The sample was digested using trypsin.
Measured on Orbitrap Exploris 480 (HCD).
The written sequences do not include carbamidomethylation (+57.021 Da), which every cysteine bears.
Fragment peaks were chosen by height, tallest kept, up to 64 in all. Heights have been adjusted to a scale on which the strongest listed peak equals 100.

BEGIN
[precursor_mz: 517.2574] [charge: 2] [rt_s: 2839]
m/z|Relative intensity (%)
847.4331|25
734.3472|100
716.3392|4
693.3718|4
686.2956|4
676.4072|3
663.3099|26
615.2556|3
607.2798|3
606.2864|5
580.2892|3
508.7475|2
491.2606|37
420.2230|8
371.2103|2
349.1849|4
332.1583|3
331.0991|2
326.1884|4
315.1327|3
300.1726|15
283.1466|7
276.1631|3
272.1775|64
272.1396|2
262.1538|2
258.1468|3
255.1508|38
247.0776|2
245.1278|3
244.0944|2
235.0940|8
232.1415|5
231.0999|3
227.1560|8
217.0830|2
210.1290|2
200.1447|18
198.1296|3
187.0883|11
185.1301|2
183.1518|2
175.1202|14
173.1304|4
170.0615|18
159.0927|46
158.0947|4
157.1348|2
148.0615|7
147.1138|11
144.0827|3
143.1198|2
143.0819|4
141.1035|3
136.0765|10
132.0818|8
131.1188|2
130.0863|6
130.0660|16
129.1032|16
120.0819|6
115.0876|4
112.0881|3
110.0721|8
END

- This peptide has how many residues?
  10 residues.

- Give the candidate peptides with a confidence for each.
  WLAGDAASSR
Reliability: high

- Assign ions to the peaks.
  112.0881 imm R-NH3
115.0876 AA-CO internal
143.0819 AA internal
157.1348 LA-CO internal
158.0947 y1-NH3
159.0927 imm W
175.1202 y1
185.1301 LA internal
244.0944 AGD internal
245.1278 y2-NH3
262.1538 y2
272.1775 a2
300.1726 b2
315.1327 AGDA internal
332.1583 y7^2
349.1849 y3
371.2103 b3
420.2230 y4
491.2606 y5
508.7475 prec-NH3^2
606.2864 y6
663.3099 y7
716.3392 y8-H2O
734.3472 y8
847.4331 y9

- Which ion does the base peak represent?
  Peak at m/z 734.3472, assigned y8: the last 8 residues (AGDAASSR), charge 1+.

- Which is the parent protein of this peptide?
  Hemolin (A0A8R2M820), residues 9197 to 9206 (not unique: other genes encoding it, 1).